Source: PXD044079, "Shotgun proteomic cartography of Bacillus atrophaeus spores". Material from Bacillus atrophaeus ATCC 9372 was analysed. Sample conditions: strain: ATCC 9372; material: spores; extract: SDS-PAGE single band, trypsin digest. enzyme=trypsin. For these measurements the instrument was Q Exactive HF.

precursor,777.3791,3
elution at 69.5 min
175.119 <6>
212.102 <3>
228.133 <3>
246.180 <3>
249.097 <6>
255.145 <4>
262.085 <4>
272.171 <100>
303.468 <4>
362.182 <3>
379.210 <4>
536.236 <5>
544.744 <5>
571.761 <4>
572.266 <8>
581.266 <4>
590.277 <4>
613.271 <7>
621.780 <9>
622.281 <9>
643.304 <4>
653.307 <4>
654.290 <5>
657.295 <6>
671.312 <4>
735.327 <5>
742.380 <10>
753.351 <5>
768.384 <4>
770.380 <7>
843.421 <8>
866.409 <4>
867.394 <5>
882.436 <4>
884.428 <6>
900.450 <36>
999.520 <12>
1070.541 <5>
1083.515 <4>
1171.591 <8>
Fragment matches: {"y1": 175.119, "y2": 272.171, "y7": 742.380, "y8": 843.421, "y9": 900.450, "y10": 999.520, "y11": 1070.541, "y12": 1171.591, "b3": 379.210, "b5": 671.312, "b6": 770.380, "b7": 884.428, "b9++": 544.744, "y2-NH3": 255.145, "y9-H2O": 882.436, "b2-NH3": 249.097, "b3-NH3": 362.182, "b5-H2O": 653.307, "b5-NH3": 654.290, "b6-NH3": 753.351, "b7-H2O": 866.409, "b7-NH3": 867.394, "b9-NH3++": 536.236, "b11-H2O++": 621.780, "b11-NH3++": 622.281, "b12-H2O++": 657.295, "internal-LN": 228.133, "internal-NM[Oxidation]": 262.085}
Candidate: QHLYEVNM[Oxidation]GATAVGTGLNADPR [secure, 99%]
Modifications: oxidation on M8; Theoretical neutral mass: 2329.1121 Da; Error: +1.4 ppm; Explained intensity: 84%; Source protein: Aspartate ammonia-lyase (BATR1942_10070, A0ABM5LYH3); Precursor neutral mass: 2329.115 Da; Order not shown by the fragments: Q1-L3, Y4-E5, M8-G9, G16-D20